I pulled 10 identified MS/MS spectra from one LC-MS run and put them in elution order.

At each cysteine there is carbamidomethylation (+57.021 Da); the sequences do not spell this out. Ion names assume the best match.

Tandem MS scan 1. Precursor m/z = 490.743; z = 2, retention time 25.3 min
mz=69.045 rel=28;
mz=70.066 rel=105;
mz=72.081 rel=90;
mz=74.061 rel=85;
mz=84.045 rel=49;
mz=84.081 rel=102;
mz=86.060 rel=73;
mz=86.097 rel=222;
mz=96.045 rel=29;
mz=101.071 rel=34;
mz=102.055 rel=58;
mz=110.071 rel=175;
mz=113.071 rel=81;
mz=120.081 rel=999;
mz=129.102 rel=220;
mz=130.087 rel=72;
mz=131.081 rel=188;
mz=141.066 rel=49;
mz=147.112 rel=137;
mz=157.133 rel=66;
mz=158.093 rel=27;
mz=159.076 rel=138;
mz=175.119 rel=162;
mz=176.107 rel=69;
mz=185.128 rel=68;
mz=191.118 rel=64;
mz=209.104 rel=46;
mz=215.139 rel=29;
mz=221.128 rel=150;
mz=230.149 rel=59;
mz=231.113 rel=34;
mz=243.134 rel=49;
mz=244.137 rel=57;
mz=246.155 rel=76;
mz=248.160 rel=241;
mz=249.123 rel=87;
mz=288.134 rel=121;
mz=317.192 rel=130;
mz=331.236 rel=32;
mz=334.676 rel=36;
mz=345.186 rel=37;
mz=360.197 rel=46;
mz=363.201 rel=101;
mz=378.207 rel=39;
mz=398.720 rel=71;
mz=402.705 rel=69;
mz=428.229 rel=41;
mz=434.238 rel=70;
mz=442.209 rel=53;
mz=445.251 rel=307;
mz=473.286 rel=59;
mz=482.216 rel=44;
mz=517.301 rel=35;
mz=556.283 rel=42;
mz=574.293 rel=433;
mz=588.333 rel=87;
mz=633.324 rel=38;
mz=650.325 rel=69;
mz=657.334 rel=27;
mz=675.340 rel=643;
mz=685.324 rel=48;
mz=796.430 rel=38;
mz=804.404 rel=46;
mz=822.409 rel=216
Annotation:
  175.119 y1
  246.155 y2
  317.192 y3
  445.251 y4
  574.293 y5
  675.340 y6
  822.409 y7
  159.076 b2
  158.093 y1-NH3
  428.229 y4-NH3
  556.283 y5-H2O
  657.334 y6-H2O
  804.404 y7-H2O
  402.705 y7-H2O²⁺
  141.066 b2-H2O
  288.134 b3-H2O
  131.081 a2
  221.128 int. TF-CO
  231.113 int. TF-H2O
  249.123 int. TF
  74.061 imm. T
  84.045 imm. E-H2O
  101.071 imm. Q
  102.055 imm. E
  120.081 imm. F
Potential peptides:
1. GTFTEQAAR, confident, 99%
Likely also present: IAAHAADLAK, 2+, precursor 490.78. Ions: y1 147.112, b2 185.128, y3 331.236, y5 517.301, y6 588.333, b7 650.325, y8 796.430

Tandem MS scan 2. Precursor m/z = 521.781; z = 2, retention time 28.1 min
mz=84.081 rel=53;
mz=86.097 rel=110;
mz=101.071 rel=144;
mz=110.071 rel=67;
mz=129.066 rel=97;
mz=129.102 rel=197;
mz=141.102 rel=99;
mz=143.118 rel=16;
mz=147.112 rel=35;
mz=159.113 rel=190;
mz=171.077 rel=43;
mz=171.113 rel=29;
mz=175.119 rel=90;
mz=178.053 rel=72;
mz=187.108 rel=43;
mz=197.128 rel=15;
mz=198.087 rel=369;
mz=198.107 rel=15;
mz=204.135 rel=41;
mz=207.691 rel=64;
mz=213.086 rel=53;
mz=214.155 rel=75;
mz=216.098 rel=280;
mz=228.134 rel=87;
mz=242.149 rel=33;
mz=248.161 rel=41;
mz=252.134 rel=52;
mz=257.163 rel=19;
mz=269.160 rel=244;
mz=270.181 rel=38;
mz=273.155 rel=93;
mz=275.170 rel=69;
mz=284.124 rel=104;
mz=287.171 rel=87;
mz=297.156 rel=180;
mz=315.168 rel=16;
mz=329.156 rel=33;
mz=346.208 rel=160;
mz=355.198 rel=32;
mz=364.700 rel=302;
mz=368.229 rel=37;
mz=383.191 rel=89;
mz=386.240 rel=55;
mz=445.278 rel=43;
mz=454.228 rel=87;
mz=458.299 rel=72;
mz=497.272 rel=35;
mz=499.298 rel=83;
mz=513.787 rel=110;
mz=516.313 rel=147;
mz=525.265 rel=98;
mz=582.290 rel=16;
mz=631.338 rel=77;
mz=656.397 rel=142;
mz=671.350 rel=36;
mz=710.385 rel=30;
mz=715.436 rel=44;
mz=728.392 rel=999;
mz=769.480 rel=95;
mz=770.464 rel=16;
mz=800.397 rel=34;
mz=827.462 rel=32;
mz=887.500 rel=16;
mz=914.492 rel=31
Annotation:
  147.112 y1
  204.135 y2
  275.170 y3
  346.208 y4
  445.278 y5
  516.313 y6
  631.338 y7
  728.392 y8
  364.700 y8²⁺
  827.462 y9
  914.492 y10
  129.066 b2
  216.098 b3
  315.168 b4
  129.102 y1-H2O
  187.108 y2-NH3
  257.163 y3-H2O
  710.385 y8-H2O
  198.087 b3-H2O
  297.156 b4-H2O
  101.071 a2
  287.171 a4
  143.118 int. AV-CO
  171.113 int. AV
  197.128 int. VP
  213.086 int. PD
  242.149 int. AVA
  284.124 int. PDA
  355.198 int. ASVP
  383.191 int. VPDA
  454.228 int. PDAVA
  525.265 int. PDAVAA
  84.081 imm. K-NH3
Potential peptides:
1. GASVPDAVAAGK, confident, 99%

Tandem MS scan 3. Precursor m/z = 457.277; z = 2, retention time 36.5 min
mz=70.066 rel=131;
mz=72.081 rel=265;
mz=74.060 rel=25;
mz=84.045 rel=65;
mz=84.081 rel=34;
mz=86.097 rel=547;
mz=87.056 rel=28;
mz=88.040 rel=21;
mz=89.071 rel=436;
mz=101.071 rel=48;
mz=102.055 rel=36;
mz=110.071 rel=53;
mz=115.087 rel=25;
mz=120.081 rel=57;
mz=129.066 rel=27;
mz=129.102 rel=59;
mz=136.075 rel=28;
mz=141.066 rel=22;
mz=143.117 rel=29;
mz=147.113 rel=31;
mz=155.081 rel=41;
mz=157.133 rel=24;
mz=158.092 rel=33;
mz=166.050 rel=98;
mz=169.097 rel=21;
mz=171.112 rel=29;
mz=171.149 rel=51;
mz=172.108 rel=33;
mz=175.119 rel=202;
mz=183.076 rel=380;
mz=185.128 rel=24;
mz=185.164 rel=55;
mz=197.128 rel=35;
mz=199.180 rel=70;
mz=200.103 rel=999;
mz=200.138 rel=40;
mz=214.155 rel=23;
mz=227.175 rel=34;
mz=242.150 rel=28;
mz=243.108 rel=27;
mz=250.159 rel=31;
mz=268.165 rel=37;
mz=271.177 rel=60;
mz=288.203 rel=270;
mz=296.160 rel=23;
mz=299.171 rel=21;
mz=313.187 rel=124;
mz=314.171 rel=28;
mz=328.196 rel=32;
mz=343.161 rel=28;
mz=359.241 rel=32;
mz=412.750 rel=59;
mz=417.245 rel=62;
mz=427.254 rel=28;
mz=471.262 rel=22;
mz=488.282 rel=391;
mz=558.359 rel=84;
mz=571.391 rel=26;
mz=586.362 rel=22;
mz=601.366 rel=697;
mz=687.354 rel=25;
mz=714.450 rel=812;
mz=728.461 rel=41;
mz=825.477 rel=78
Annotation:
  175.119 y1
  288.203 y2
  417.245 y3
  488.282 y4
  601.366 y5
  714.450 y6
  200.103 b2
  313.187 b3
  158.092 y1-NH3
  271.177 y2-NH3
  825.477 y7-NH3
  412.750 y7-H2O²⁺
  183.076 b2-NH3
  296.160 b3-NH3
  172.108 a2
  157.133 int. IA-CO
  185.128 int. IA
  199.180 int. II-CO
  214.155 int. QI-CO
  227.175 int. II
  242.150 int. QI
  314.171 int. IAE
  427.254 int. IIAE
  84.045 imm. E-H2O
  86.097 imm. L/I
  101.071 imm. Q
  102.055 imm. E
Potential peptides:
1. AQIIAELR, confident, 99%

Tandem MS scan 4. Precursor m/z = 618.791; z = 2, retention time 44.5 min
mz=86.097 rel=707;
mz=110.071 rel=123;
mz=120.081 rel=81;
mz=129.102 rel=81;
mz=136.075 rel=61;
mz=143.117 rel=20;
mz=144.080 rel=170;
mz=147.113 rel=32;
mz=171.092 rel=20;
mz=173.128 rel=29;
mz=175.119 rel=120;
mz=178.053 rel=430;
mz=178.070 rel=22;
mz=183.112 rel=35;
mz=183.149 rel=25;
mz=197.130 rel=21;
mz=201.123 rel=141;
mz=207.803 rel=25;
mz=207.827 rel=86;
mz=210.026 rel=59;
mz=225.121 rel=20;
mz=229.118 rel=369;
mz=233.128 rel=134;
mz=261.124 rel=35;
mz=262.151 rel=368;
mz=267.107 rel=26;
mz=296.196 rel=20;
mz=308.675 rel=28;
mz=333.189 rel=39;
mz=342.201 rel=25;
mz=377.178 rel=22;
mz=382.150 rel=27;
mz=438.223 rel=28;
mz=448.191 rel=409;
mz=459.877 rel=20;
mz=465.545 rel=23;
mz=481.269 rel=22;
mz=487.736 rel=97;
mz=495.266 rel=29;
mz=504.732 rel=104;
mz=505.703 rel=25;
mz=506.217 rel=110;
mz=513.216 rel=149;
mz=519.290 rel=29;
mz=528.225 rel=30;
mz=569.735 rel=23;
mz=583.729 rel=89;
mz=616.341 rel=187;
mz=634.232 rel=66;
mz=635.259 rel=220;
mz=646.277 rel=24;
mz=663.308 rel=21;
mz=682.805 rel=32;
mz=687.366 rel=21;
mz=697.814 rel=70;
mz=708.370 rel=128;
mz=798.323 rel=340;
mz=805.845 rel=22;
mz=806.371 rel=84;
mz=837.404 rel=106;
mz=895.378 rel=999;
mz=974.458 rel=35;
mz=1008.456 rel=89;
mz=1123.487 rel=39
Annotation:
  175.119 y1
  262.151 y2
  377.178 y3
  506.217 y4
  635.259 y5
  798.323 y6
  895.378 y7
  448.191 y7²⁺
  1008.456 y8
  504.732 y8²⁺
  1123.487 y9
  229.118 b2
  342.201 b3
  201.123 a2
  233.128 int. PY-CO
  261.124 int. PY
  634.232 int. PYEED
  86.097 imm. L/I
  136.075 imm. Y
Potential peptides:
1. LDLPYEEDSR, confident, 99%

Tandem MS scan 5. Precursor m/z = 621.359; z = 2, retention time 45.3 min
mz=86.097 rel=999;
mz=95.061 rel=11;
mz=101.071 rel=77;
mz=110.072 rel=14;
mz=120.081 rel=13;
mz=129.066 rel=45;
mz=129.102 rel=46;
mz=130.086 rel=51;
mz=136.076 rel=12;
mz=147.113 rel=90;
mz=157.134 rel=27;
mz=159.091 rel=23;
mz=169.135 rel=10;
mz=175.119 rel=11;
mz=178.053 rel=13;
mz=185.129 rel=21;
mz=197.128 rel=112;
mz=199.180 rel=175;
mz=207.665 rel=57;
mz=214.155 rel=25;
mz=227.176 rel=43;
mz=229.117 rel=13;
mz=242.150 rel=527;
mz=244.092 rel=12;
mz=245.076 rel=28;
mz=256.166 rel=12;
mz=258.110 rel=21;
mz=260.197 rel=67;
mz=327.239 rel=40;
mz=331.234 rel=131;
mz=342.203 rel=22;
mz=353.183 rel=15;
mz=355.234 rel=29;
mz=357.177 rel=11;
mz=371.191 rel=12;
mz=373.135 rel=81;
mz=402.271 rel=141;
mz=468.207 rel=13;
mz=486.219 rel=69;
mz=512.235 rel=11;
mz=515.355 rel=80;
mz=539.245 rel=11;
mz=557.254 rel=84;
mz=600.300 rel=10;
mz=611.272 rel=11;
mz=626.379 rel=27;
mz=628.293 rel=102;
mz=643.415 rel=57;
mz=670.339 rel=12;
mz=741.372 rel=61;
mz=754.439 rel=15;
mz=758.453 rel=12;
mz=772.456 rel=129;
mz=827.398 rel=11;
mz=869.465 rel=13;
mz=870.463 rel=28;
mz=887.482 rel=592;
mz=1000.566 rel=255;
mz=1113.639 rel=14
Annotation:
  147.113 y1
  260.197 y2
  331.234 y3
  402.271 y4
  515.355 y5
  643.415 y6
  772.456 y7
  887.482 y8
  1000.566 y9
  129.066 b2
  242.150 b3
  355.234 b4
  129.102 y1-H2O
  130.086 y1-NH3
  754.439 y7-H2O
  869.465 y8-H2O
  870.463 y8-NH3
  101.071 a2
  214.155 a3
  327.239 a4
  157.134 int. AL-CO
  185.129 int. AL
  199.180 int. LI-CO
  227.176 int. LI
  229.117 int. ID
  245.076 int. DE
  256.166 int. LAA
  258.110 int. EQ
  342.203 int. LID
  353.183 int. EQL-H2O
  371.191 int. EQL
  373.135 int. DEQ
  486.219 int. IDEQ
  86.097 imm. L/I
Potential peptides:
1. GALIDEQLAALK, confident, 99%

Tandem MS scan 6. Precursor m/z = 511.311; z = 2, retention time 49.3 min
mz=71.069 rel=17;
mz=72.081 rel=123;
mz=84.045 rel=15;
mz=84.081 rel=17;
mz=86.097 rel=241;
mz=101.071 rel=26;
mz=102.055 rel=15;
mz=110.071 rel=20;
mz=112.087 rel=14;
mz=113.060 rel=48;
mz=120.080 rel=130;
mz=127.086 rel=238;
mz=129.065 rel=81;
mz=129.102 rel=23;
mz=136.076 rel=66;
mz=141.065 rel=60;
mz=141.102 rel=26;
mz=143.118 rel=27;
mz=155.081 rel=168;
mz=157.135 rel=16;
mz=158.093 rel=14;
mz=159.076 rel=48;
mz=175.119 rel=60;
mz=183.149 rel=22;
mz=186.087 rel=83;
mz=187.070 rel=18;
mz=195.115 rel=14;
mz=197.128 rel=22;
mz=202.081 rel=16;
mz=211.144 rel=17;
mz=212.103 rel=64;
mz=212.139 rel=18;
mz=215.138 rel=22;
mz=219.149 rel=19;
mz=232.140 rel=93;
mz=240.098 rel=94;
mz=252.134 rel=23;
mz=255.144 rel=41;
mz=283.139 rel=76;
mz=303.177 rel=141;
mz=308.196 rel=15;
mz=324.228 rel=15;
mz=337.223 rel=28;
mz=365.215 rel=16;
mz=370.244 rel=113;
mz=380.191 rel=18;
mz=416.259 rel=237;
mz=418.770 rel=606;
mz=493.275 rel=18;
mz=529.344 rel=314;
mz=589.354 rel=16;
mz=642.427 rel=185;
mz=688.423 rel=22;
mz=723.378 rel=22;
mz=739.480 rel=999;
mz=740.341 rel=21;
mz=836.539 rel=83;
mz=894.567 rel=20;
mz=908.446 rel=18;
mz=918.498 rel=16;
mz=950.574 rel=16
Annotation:
  175.119 y1
  232.140 y2
  303.177 y3
  416.259 y4
  529.344 y5
  642.427 y6
  739.480 y7
  370.244 y7²⁺
  836.539 y8
  418.770 y8²⁺
  950.574 y10
  129.065 b2
  186.087 b3
  283.139 b4
  380.191 b5
  493.275 b6
  101.071 a2
  158.093 a3
  255.144 a4
  127.086 int. GP-CO
  155.081 int. GP
  183.149 int. PL-CO
  211.144 int. PL
  212.103 int. GGP
  252.134 int. GPP
  308.196 int. PPL
  324.228 int. PLL
  365.215 int. GPPL
  86.097 imm. L/I
  112.087 imm. R-NH3
Potential peptides:
1. AGGPPLLLAGR, confident, 99%

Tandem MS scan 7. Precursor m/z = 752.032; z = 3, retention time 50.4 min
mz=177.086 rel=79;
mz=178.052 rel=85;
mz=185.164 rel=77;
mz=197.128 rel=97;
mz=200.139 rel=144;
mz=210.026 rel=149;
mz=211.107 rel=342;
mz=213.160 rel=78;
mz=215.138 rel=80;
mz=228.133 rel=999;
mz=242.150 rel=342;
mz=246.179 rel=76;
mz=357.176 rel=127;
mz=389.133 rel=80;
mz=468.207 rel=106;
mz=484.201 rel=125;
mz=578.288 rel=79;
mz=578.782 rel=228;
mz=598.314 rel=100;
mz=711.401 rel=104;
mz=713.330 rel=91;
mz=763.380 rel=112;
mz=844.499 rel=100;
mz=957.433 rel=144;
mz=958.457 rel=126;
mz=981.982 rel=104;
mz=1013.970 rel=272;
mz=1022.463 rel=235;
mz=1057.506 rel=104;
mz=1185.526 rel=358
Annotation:
  246.179 y2
  1022.463 y9
  1185.526 y10
  763.380 y13²⁺
  957.433 y17²⁺
  1013.970 y18²⁺
  228.133 b2
  211.107 b2-NH3
  200.139 a2
  197.128 int. TI-H2O
  215.138 int. TI
  242.150 int. QL
  357.176 int. QLD
Potential peptides:
1. VQLDDGTIQVYGHM(+15.99)NSFSVK, fairly confident, 90%

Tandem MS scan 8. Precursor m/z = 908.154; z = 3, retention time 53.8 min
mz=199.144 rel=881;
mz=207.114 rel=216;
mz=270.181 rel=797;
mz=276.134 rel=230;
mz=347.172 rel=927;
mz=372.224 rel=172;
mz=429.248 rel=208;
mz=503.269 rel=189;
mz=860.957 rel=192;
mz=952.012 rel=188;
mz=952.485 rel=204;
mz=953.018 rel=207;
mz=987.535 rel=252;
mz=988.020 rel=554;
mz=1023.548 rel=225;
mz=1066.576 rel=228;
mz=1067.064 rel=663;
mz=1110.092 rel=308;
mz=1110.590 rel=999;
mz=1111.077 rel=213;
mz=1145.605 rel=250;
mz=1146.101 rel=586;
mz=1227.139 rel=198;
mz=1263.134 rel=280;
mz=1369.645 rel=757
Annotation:
  372.224 y3
  429.248 y4
  952.012 y17²⁺
  987.535 y18²⁺
  1066.576 y20²⁺
  1110.092 y21²⁺
  1145.605 y22²⁺
  1227.139 y23²⁺
  199.144 b2
  270.181 b3
  1146.101 y22²⁺ M+1
Potential peptides:
1. VVAYASSAAALWDYGIRPVGVFGPQK, fairly confident, 90%

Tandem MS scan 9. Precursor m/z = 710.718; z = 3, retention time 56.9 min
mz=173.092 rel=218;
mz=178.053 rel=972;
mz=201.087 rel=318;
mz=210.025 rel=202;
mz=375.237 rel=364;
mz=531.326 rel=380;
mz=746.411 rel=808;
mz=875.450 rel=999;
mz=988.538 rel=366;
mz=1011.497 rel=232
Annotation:
  375.237 y3
  531.326 y5
  746.411 y7
  875.450 y8
  988.538 y9
  201.087 b2
  1011.497 b10-H2O
  173.092 a2
Potential peptides:
1. AEEELTGLVSLLESQGVTVR, fairly confident, 90%

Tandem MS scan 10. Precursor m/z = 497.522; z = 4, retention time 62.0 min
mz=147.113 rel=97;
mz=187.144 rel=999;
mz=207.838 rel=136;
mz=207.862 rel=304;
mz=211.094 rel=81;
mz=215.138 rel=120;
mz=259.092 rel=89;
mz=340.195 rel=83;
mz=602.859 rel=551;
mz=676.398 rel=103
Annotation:
  147.113 y1
  187.144 y3²⁺
  602.859 y10²⁺
  676.398 y11²⁺
  215.138 b2
  259.092 int. EE
  340.195 int. PNK
Potential peptides:
1. TLEEYFPNKVHQQLIK, fairly confident, 90%

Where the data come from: This one is from Amycolatopsis mediterranei S699. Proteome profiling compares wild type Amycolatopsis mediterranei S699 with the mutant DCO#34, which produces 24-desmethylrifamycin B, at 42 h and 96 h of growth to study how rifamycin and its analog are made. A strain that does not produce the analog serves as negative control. Sample conditions: material: cells. The digesting enzyme was trypsin. Measurements were performed with Q Exactive as the instrument.